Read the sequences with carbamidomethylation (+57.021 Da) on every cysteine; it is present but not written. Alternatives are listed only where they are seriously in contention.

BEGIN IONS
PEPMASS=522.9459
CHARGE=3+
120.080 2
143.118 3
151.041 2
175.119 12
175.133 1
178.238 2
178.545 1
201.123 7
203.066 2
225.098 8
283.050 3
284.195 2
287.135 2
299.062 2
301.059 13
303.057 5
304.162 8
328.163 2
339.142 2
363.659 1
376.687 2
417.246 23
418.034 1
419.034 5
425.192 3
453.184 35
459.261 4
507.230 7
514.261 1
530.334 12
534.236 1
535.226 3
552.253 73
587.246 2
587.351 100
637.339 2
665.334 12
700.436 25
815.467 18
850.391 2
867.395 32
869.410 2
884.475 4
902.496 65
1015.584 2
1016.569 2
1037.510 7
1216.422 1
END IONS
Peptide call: SHNNVISDLGILER
Confidence: 60%
Alternative assignments: SHNNVISDLGLLER, probability 40%
Peaks accounted for for the first candidate:
175.119  y1
201.123  int(IS)
203.066  int(SD)
225.098  b2
284.195  int(LGI)
287.135  y2-NH3
304.162  y2
328.163  int(NNV)
339.142  b3
376.687  b7 2+
417.246  y3
425.192  b8-H2O 2+
453.184  b4
530.334  y4
534.236  b5-H2O
535.226  b5-NH3
552.253  b5
587.351  y5
637.339  a6
665.334  b6
700.436  y6
815.467  y7
867.395  b8
884.475  y8-H2O
902.496  y8
1015.584  y9
1037.510  b10

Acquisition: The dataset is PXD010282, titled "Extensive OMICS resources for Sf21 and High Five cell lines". Species listed for the study: Spodoptera frugiperda and Trichoplusia ni. The proteins were cleaved with trypsin. Fragment peaks have been charge-reduced to 1+ wherever their charge could be determined.